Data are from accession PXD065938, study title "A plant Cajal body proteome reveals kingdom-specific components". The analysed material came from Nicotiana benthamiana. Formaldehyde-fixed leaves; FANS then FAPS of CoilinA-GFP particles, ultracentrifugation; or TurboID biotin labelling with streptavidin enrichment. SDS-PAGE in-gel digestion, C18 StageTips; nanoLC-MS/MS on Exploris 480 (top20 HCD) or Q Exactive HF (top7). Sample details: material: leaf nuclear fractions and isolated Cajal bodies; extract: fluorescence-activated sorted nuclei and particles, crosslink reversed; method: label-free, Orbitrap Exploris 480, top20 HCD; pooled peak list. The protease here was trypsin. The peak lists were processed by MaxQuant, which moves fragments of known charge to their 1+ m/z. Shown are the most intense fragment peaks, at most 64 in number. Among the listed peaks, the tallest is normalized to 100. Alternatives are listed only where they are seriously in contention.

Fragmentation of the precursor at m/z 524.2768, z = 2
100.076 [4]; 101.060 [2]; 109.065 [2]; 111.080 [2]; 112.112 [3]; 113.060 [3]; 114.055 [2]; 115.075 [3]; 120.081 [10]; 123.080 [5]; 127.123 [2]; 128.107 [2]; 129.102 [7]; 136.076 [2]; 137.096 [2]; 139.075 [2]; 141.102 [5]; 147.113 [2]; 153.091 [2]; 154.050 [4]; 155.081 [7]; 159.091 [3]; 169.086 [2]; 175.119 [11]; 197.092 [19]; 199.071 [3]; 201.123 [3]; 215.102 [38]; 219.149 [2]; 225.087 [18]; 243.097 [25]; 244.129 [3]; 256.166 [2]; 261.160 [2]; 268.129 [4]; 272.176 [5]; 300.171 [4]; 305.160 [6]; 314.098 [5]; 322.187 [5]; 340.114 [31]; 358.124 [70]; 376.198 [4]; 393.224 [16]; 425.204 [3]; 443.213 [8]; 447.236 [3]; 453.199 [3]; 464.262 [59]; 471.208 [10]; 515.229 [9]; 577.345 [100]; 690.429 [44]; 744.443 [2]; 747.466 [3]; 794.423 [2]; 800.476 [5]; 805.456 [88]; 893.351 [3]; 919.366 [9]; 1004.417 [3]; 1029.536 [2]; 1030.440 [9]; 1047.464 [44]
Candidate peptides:
#1 (+26.02)-DTDILAAFR, probability 0.85
#2 other, probability 0.15
Theoretical neutral mass: 1046.5397 Da
Error: -0.6 ppm
Intensity explained: 73%
Cleavages seen: 7 of 8
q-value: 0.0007
Observed mass: 1046.539 Da
Ion assignments: [(114.055, "a(1)"), (120.081, "imm(F)"), (175.119, "y(1)"), (215.102, "a(2)"), (225.087, "b(2)-H2O"), (243.097, "b(2)"), (256.166, "int. LAA"), (305.160, "y(2)-NH3"), (322.187, "y(2)"), (340.114, "b(3)-H2O"), (358.124, "b(3)"), (376.198, "y(3)-NH3"), (393.224, "y(3)"), (443.213, "a(4)"), (447.236, "y(4)-NH3"), (453.199, "b(4)-H2O"), (464.262, "y(4)"), (471.208, "b(4)"), (577.345, "y(5)"), (690.429, "y(6)"), (805.456, "y(7)")]